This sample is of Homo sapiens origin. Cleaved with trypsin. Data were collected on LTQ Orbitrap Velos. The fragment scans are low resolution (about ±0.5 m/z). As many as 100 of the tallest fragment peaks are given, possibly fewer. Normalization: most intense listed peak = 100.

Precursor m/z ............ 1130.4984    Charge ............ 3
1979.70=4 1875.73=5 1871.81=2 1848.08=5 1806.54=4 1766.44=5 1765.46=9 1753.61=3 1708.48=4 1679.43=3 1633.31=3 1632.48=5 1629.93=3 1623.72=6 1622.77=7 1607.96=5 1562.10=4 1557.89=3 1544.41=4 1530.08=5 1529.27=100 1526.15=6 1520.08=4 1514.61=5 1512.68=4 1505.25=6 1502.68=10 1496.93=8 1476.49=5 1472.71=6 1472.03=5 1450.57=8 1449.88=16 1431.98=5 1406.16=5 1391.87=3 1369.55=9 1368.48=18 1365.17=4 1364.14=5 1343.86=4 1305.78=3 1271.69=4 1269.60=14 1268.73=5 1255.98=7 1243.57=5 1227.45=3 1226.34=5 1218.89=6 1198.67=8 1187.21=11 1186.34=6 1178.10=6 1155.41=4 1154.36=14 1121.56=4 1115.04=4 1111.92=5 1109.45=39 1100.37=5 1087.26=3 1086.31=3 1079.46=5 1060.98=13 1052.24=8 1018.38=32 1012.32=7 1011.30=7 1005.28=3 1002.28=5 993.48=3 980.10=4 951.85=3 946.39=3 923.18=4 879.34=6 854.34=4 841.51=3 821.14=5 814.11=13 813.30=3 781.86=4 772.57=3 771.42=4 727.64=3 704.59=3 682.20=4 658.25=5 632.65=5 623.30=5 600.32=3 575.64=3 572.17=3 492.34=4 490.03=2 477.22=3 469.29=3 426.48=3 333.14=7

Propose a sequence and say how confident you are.
- M(ox)KSEPDKADPFSFEGPEIVDC(cam)DGC(cam)TIDWK [firm, 99%]

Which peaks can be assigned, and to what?
333.14 -> y2, 572.17 -> b5-17, 813.30 -> b14^2, 854.34 -> y14^2, 879.34 -> y7, 1018.38 -> b9, 1060.98 -> b19^2, 1109.45 -> b20-18^2, 1154.36 -> y9, 1155.41 -> y9+i, 1198.67 -> b21^2, 1255.98 -> b22^2, 1269.60 -> y10, 1368.48 -> y11, 1369.55 -> y11+i, 1449.88 -> y25^2, 1529.27 -> b27^2, 1875.73 -> y16-18

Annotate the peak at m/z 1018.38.
mz=1018.38; ion=b9; description=the first 9 residues (MKSEPDKAD), charge 1+

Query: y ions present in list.
y2, y7, y9, y10, y11, y14 and y25.